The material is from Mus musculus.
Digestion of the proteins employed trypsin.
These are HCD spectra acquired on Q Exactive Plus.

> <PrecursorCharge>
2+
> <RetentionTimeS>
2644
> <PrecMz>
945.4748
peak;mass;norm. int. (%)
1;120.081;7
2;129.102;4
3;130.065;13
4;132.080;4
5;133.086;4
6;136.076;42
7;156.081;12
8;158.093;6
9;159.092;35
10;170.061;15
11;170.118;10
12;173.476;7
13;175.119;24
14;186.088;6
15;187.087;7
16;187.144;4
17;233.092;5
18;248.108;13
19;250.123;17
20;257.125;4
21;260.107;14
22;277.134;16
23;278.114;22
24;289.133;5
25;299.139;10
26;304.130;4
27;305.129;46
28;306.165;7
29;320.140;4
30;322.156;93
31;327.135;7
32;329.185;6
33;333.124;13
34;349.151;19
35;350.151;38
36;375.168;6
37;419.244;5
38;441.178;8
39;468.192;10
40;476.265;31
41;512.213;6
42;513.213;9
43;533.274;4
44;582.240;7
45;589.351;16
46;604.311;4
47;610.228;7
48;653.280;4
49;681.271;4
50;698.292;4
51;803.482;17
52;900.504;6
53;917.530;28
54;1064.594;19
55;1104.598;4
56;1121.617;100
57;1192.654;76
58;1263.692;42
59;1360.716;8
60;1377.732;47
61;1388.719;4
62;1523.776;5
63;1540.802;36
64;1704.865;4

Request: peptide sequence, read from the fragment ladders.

The neutral mass is 1888.935 Da for the 2+ precursor at m/z 945.4748.

y ladder from the C-terminus, baseline water + proton = 19.018:
y1 175.119: +156.101 = R
y3 419.244: +244.125 = a gap that fits F + P, or L/I + M (order open)
y4 476.265: +57.021 = G
y5 589.351: +113.086 = L/I
y ion 803.482: +214.131 = a gap that fits L/I + T (order open)
y ion 917.530: +114.048 = N
y ion 1064.594: +147.064 = F
y ion 1121.617: +57.023 = G
y ion 1192.654: +71.037 = A
y ion 1263.692: +71.038 = A
y ion 1377.732: +114.040 = N
y ion 1540.802: +163.070 = Y
From the last y ion to the whole peptide (MH+): 349.14 = a gap that fits W + Y (order open)

b ladder, read from the N-terminal end, beginning with a proton (1.007):
b2 350.151: +349.144 = a gap that fits W + Y (order open)
b3 513.213: +163.062 = Y
b5 698.292: +185.079 = a gap that fits A + N, or G + Q (order open)

Result: [349.144 Da]YNAAGFN[214.131 Da]LG[244.125 Da]R, incomplete where a mass is shown. I and L are not distinguished.

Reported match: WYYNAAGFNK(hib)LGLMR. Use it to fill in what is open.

WY accounts for the 349.144 gap (calc. 349.143).
K(hib) accounts for the 214.131 gap (calc. 214.132).
LM accounts for the 244.125 gap (calc. 244.125).
The whole peptide comes to 1888.929 Da, against 1888.935 measured.

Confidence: 90%
Assignments: y9 (1121.617), a2 (322.156), y10 (1192.654), y12 (1377.732), y11 (1263.692), Imm-Y (136.076), b2 (350.151), y13 (1540.802), Imm-W (159.092), y4 (476.265), y7 (917.530), y1 (175.119), internal YN (278.114), internal YNA (349.151), y8 (1064.594), y6 (803.482), y5 (589.351), internal YY-CO (299.139), b3 (513.213), internal YYN (441.178), y12-NH3 (1360.716), internal YY (327.135), Imm-F (120.081), b4-NH3 (610.228), y7-NH3 (900.504), internal NA (186.088), internal NK(hib) (329.185), y1-NH3 (158.093), internal YYNA (512.213), y2-NH3 (289.133), y13-NH3 (1523.776), y3 (419.244), y9-NH3 (1104.598), internal GFNK(hib) (533.274), b5-NH3 (681.271), internal NAA (257.125), b5 (698.292)